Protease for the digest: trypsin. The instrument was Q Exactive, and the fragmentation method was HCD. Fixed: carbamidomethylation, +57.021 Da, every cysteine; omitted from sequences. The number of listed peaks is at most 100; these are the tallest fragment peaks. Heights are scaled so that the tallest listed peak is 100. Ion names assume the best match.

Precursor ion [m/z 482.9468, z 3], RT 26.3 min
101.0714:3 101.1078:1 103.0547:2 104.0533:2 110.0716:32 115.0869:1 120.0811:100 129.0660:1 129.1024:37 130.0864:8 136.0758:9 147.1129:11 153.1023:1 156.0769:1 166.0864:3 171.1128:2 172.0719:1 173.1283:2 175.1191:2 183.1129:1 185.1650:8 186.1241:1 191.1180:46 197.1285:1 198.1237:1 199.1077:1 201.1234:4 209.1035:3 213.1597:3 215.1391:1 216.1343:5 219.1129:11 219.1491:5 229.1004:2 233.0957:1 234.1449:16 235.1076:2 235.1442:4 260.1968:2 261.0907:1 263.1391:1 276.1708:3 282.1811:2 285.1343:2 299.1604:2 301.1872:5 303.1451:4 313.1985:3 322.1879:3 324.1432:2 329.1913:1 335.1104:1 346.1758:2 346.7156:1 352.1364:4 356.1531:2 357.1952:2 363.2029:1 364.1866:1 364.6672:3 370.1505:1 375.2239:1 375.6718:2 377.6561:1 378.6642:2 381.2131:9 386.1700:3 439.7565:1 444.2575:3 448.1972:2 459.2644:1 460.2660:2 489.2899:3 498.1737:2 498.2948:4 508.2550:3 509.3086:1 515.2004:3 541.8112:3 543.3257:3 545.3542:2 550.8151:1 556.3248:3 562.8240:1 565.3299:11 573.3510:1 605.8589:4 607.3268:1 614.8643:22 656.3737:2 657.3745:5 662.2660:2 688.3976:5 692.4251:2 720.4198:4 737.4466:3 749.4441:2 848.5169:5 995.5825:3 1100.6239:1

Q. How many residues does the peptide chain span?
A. 12 residues in total.

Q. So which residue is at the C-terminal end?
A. Lysine, written K.

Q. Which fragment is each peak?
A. 101.1078 [imm(K)], 120.0811 [imm(F)], 129.1024 [y1-H2O], 130.0864 [y1-NH3], 147.1129 [y1], 191.1180 [a2], 216.1343 [y2-H2O], 219.1129 [b2], 234.1449 [y2], 235.1076 [internal-FS], 276.1708 [internal-FK], 313.1985 [internal-VGR], 357.1952 [b4-H2O], 363.2029 [y3-H2O], 364.1866 [y3-NH3], 381.2131 [y3], 459.2644 [y11+++], 460.2660 [internal-FVGR], 509.3086 [y4], 556.3248 [y9-H2O++], 565.3299 [y9++], 605.8589 [y10-H2O++], 614.8643 [y10++], 656.3737 [y5], 688.3976 [y11++]

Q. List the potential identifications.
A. {"AFVGRFIFKFSK": "99%"}